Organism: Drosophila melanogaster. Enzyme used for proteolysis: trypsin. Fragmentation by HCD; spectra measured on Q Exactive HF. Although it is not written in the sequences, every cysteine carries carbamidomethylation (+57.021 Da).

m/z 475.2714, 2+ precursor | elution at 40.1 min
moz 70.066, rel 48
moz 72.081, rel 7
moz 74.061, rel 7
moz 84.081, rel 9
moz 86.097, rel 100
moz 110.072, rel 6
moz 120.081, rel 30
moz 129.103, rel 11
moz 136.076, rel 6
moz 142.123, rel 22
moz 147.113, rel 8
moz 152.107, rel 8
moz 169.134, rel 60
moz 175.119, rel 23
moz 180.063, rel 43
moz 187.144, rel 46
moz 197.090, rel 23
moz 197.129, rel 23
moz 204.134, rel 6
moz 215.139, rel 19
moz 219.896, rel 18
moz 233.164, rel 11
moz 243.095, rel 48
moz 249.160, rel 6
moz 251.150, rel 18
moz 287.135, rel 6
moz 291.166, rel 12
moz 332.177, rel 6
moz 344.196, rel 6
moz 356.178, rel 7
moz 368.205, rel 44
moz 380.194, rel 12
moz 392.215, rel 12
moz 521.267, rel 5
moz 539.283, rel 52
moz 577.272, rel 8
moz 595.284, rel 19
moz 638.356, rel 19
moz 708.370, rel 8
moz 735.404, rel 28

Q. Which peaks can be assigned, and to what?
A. 147.113 y1, 204.134 y2, 291.166 y3, 392.215 y4, 539.283 y5, 638.356 y6, 735.404 y7, 368.205 y7²⁺, 215.139 b2, 129.103 y1-H2O, 521.267 y5-H2O, 197.129 b2-H2O, 187.144 a2, 344.196 int(PVF), 70.066 P immonium, 72.081 V immonium, 74.061 T immonium, 84.081 K-NH3 immonium, 86.097 L/I immonium, 120.081 F immonium

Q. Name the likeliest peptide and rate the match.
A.
#1 LTPVFTSGK: very high

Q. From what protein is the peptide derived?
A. Cytochrome P450 6g1 (Cyp6g1, Q9V674), residues 137 to 145 (not unique: other genes encoding it, 2).

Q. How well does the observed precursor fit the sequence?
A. The calculated m/z equals 475.2713; accordingly, the error equals +0.2 ppm.

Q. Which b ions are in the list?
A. b2.

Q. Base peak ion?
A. The peak at m/z 86.097 comes from L/I immonium, that is, the immonium ion of leucine or isoleucine.